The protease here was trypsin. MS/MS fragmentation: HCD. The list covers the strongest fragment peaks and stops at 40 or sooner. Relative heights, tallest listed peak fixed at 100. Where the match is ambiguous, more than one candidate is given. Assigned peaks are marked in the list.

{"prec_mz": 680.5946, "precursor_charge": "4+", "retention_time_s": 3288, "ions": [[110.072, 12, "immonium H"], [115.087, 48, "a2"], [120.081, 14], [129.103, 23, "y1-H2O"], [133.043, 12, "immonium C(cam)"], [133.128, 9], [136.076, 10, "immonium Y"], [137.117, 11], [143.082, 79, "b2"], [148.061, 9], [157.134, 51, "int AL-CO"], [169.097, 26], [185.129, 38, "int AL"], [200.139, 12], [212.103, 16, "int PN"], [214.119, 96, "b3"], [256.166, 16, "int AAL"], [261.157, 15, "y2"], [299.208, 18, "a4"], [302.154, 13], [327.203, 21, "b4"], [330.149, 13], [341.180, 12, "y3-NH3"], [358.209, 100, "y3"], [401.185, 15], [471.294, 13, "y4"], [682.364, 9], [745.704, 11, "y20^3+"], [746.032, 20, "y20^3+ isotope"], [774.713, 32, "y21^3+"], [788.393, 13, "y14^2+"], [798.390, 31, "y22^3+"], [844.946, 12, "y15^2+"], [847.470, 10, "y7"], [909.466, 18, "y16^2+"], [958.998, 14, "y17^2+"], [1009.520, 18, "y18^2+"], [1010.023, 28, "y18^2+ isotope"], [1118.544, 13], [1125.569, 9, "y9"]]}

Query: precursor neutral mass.
Multiplying (m/z − 1.00728) by 4 gives a neutral mass of 2718.349 Da.

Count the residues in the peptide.
Residues: 26.

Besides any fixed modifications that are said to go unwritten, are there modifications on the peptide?
Yes; carbamidomethylation on C8.

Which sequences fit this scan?
AAALASGC(cam)TVEIKGGAHDYYNVLPNK (99%)

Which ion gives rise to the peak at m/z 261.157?
The signal at m/z 261.157 corresponds to y2, namely the last 2 residues (NK), charge 1+.